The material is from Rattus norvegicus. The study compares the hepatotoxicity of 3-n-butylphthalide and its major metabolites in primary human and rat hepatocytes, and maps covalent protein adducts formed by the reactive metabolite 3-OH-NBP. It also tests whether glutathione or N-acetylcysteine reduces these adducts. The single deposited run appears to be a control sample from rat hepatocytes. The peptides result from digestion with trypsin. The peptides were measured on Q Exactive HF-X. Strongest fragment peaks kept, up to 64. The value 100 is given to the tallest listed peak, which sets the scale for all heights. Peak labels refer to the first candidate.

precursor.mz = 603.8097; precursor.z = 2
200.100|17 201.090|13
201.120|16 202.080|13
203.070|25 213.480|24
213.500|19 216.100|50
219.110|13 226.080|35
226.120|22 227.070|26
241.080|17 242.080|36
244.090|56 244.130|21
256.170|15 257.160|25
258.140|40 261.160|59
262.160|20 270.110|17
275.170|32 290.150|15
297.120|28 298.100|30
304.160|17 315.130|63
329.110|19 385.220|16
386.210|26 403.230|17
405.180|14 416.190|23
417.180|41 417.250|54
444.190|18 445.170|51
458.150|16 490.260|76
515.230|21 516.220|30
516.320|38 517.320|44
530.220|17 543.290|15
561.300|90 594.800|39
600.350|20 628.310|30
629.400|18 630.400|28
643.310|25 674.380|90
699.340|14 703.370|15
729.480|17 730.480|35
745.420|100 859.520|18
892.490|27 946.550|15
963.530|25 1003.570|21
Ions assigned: 275.170 is y2; 403.230 is y3; 490.260 is y4; 561.300 is y5; 674.380 is y6; 745.420 is y7; 892.490 is y8; 963.530 is y9; 244.090 is b2; 315.130 is b3; 257.160 is y2-H2O; 258.140 is y2-NH3; 385.220 is y3-H2O; 386.210 is y3-NH3; 543.290 is y5-H2O; 226.080 is b2-H2O; 227.070 is b2-NH3; 297.120 is b3-H2O; 298.100 is b3-NH3; 444.190 is b4-H2O; 445.170 is b4-NH3; 515.230 is b5-H2O; 628.310 is b6-H2O; 699.340 is b7-H2O; 216.100 is a2; 594.800 is precursor-H2O^2; 290.150 is AFA internal; 405.180 is DAFA internal
Suggested sequence: QDAFALASQQK
Probability correct: 0.99
Modified residues: none | Elemental formula: C52H83N15O18 | Calculated mass: 1205.6041 Da | Mass error: +0.7 ppm | Backbone bonds with an ion: 8 of 10